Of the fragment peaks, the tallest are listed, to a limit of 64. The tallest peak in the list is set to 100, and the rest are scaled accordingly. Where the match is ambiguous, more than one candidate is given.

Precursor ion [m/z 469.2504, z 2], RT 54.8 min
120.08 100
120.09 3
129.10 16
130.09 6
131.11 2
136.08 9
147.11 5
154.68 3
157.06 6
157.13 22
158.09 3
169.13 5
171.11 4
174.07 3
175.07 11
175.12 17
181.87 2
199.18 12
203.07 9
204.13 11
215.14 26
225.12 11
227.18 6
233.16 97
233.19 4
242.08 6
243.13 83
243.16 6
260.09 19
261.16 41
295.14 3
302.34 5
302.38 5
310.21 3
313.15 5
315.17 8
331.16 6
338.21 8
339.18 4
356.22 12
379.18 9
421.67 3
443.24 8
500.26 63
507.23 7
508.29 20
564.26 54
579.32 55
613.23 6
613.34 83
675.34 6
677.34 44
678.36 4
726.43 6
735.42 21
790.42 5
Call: FLIGQGM[+15.9949]R (confidence 99%)
PTMs: oxidation on M7
Chemical formula: C41H68N12O11S
Monoisotopic mass: 936.4851 Da
Precursor error: +1.2 ppm
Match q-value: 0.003
Source protein: Glutamyl-tRNA(Gln) amidotransferase subunit B, mitochondrial (PET112, P33893)
Protein positions: 511-518
Taxon: Saccharomyces cerevisiae
Order taken from the database: G6-M7
Annotation:
- y1, 175.12
- y3, 379.18
- y4, 507.23
- y5, 564.26
- y6, 677.34
- y6²⁺, 339.18
- y7, 790.42
- b2, 261.16
- y1-NH3, 158.09
- y4-CH4SO, 443.24
- y5-CH4SO, 500.26
- y6-CH4SO, 613.34
- y7-CH4SO, 726.43
- a2, 233.16
- Imm-F, 120.08

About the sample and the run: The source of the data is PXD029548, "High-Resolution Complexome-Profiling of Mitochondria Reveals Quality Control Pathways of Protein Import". Taxon: Saccharomyces cerevisiae. Complexome profiling of yeast mitochondria: digitonin-solubilised mitochondrial protein assemblies were separated by blue native gel electrophoresis, the gel lane was cryo-sliced into 0.3 mm slices and each slice was analysed by quantitative LC-MS to build abundance-mass profiles for the mitochondrial proteome. The profiles were used to find assemblies and quality-control factors at the protein import gate. Sample details: material: isolated mitochondria; extract: digitonin-solubilised protein complexes, blue native gel slice; fraction: gel slice 113. Enzyme used for proteolysis: trypsin. Acquisition instrument: Orbitrap Exploris 480.